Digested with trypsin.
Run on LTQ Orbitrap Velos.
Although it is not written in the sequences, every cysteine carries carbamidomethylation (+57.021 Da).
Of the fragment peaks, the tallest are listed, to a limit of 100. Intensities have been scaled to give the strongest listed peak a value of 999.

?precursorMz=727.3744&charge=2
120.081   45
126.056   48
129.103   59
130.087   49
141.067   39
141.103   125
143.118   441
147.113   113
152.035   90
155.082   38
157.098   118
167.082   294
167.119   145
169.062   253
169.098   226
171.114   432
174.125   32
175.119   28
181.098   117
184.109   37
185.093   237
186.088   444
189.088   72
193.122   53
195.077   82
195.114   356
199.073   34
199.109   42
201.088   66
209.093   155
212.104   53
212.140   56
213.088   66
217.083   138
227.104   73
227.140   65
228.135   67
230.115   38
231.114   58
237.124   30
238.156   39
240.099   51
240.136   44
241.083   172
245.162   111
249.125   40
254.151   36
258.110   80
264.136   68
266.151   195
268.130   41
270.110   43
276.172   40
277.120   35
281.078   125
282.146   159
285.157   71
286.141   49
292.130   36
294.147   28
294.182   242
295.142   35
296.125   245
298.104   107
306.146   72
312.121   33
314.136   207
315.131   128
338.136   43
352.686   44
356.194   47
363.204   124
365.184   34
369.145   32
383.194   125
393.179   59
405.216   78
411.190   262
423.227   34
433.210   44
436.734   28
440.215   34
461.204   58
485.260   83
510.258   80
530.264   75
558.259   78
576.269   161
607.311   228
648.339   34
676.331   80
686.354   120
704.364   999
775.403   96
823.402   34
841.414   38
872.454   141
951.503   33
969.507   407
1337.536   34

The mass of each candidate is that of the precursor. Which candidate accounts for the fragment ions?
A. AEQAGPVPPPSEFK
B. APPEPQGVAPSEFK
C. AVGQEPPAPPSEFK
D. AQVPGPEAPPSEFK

AVGQEPPAPPSEFK (C).

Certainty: very high, 99%
Matched peaks: 704.364 y6, 143.118 a2, 171.114 b2, 969.507 y9, 411.190 internal-PPSE, 296.125 internal-PSE-H2O, 294.182 y2, 607.311 y5, 314.136 internal-PSE, 266.151 internal-PPA, 282.146 internal-PPS, 872.454 y8, 315.131 internal-GQE, 363.204 internal-PPAP, 686.354 y6-H2O, 147.113 y1, 775.403 y7, 485.260 y9++, 510.258 y4, 405.216 y3-H2O, 558.259 internal-PPSEF, 285.157 internal-VGQ, 264.136 internal-PPS-H2O, 228.135 b3, 129.103 y1-H2O, 461.204 internal-PSEF, 130.087 y1-NH3, 356.194 b4, 120.081 Imm-F, 276.172 y2-H2O, 423.227 y3, 951.503 y9-H2O, 436.734 y8++